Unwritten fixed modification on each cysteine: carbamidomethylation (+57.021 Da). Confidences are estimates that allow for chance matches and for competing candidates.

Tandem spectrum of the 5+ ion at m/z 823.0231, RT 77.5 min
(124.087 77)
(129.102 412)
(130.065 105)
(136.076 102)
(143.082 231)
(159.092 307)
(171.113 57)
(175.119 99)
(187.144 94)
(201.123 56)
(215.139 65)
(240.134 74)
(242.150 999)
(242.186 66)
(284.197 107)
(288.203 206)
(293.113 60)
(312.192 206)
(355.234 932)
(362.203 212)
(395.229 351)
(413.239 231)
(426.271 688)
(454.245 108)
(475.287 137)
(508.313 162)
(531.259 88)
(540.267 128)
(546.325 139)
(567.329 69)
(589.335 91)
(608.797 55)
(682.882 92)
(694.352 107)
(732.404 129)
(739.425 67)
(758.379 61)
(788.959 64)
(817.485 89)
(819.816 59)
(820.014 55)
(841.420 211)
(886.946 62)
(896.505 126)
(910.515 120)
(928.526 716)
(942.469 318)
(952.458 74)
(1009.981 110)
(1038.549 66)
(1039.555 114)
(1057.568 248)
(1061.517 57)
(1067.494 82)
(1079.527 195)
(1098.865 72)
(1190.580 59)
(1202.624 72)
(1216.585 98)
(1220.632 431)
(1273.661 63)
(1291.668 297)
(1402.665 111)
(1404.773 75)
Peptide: [+42.0106]-GILTLKYPIEHGIVTNWDDMEKIWHHTFYNELR [fairly high, 85%]
Mods: acetylation on the N-terminus
Formula: C191H280N48O52S
Explained intensity: 25%
Precursor neutral mass: 4110.079 Da
Assignments:
m/z 136.076: immonium Y
m/z 159.092: immonium W
m/z 175.119: y1
m/z 288.203: y2
m/z 531.259: y8-18^2
m/z 540.267: y8^2
m/z 608.797: y9^2
m/z 682.882: b12^2
m/z 694.352: y5
m/z 739.425: b13^2
m/z 758.379: y11^2
m/z 788.959: b14^2
m/z 841.420: y6
m/z 886.946: y13^2
m/z 896.505: b16^2
m/z 942.469: y7
m/z 1009.981: y15^2
m/z 1038.549: b18-17^2
m/z 1061.517: y8-18
m/z 1067.494: y16^2
m/z 1079.527: y8
m/z 1216.585: y9
m/z 1402.665: y10

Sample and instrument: organism=Homo sapiens. Experimental condition: clinical group: histologically normal; time: fetal; material: ovary; extract: basic reversed-phase peptide fractionation; method: basic reversed-phase fractionation, LTQ Orbitrap Elite; fraction: 02. Protease for the digest: trypsin. Precursor fragmentation: HCD.